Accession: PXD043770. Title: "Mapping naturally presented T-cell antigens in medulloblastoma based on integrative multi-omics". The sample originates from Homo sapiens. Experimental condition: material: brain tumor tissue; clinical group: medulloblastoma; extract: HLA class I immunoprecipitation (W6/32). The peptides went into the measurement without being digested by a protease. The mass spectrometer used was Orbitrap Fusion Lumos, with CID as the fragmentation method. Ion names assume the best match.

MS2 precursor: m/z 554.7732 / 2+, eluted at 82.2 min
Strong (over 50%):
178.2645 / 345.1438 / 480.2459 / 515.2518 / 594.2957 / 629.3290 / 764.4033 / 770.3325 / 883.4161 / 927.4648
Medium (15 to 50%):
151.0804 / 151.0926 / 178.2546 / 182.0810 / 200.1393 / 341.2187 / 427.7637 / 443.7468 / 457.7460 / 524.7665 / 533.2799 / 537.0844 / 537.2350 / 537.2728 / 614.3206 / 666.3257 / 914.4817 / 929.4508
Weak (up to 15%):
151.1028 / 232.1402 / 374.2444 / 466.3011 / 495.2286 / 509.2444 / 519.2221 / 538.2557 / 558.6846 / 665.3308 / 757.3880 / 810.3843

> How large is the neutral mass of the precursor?
M = (m/z − 1.00728) × 2 = 1107.532 Da.

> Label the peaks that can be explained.
182.0810 y1 +Y | 345.1438 y2 +Y | 515.2518 y4 +GL | 614.3206 y5 +V | 495.2286 b4 | 594.2957 b5 +V | 764.4033 b7 +GL | 927.4648 b8 +Y

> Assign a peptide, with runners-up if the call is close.
IFSM[Oxidation]VGLYY, near certain, 99%